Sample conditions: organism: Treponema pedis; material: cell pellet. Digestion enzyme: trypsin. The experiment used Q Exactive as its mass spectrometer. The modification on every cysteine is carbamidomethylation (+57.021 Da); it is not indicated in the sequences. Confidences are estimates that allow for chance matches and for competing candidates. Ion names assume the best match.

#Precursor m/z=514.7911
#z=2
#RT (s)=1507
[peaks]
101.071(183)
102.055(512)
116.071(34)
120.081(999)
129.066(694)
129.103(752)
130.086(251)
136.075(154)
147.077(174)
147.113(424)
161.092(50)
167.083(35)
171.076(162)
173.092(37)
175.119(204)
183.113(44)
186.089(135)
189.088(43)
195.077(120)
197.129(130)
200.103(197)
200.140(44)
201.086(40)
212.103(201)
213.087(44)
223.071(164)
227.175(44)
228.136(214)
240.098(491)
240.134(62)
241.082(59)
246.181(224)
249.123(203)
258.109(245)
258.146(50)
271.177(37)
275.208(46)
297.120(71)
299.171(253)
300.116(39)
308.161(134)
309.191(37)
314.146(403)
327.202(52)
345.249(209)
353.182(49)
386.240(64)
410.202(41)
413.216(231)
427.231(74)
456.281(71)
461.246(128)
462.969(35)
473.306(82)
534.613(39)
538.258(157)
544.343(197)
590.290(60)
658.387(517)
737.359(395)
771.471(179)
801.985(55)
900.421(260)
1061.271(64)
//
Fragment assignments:
imm. Q	101.07
a1	102.06
y1-H2O	129.10
y1-NH3	130.09
y1	147.11
b2-H2O	240.10
b2-NH3	241.08
y2	246.18
b2	258.11
INA internal	299.17
NAQ internal	314.15
QVV internal	327.20
y3	345.25
b3-H2O	353.18
y7++	386.24
NAQV internal	413.22
QINA internal	427.23
y4-NH3	456.28
y4	473.31
b5-H2O	538.26
y5	544.34
y6	658.39
y7	771.47
Best hit: EQINAQVVK
ID confidence: 0.99
Not ruled out: none close
Bonds covered: 7 of 8; Stretches of unproven order: E1-Q2